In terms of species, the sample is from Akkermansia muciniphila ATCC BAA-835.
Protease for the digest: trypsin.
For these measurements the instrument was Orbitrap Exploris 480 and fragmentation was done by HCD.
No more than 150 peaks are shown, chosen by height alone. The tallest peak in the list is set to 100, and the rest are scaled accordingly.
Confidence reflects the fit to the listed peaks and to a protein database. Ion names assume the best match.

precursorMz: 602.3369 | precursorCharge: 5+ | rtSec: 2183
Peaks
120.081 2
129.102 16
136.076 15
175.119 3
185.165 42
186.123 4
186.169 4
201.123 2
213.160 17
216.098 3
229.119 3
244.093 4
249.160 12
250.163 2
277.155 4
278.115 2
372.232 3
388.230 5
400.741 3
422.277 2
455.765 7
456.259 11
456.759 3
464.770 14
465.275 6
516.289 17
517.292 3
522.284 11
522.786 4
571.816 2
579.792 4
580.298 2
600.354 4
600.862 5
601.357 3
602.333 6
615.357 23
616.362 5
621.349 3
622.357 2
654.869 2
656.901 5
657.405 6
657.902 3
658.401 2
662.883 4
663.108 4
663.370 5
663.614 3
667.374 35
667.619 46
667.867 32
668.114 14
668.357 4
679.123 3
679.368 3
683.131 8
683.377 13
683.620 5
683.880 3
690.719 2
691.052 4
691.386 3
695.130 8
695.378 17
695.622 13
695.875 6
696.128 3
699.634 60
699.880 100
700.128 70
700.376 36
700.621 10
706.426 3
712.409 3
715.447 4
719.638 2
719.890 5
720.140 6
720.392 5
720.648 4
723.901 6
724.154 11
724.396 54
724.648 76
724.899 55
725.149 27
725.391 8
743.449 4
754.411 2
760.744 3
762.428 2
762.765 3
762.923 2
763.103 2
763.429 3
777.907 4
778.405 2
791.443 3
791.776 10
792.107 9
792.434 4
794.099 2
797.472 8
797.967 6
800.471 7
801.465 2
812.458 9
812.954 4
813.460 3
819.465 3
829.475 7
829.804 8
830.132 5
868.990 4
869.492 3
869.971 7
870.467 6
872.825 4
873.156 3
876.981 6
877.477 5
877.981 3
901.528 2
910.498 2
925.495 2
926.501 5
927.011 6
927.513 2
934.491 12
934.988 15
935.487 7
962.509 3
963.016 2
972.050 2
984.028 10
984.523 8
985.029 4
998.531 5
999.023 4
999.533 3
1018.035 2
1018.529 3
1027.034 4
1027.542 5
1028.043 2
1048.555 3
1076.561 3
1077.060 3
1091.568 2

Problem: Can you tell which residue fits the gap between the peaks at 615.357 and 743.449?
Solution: Peak-to-peak difference 128.092; matches lysine (K), residue mass 128.095.

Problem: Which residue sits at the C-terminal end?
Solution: Arginine, written R.

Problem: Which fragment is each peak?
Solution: 175.119 y(1) +R; 388.230 y(3) +VN; 516.289 y(4) +Q; 615.357 y(5) +V; 743.449 y(6) +K; 372.232 y(6)(2+); 800.471 y(7) +G; 400.741 y(7)(2+); 464.770 y(8)(2+) +Q; 522.284 y(9)(2+) +D; 579.792 y(10)(2+) +D; 777.907 y(13)(2+) +PWI; 690.719 y(17)(3+); 213.160 b(2) +IV; 724.396 b(6); 868.990 b(14)(2+); 456.259 y(8)-17(2+); 185.165 a(2); 602.333 p(5+); 120.081 imm(F); 186.169 a(2) isotope; 456.759 y(8)-17(2+) isotope; 465.275 y(8)(2+) isotope; 517.292 y(4) isotope; 522.786 y(9)(2+) isotope; 580.298 y(10)(2+) isotope; 616.362 y(5) isotope; 691.052 y(17)(3+) isotope; 691.386 y(17)(3+) 2nd isotope; 778.405 y(13)(2+) isotope; 869.492 b(14)(2+) isotope

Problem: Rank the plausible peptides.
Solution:
* IVEPERTILFRVPWIDDQGKVQVNR (very high)

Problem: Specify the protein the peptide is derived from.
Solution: Glutamate dehydrogenase (Amuc_2051, B2UP90), residues 53 to 77.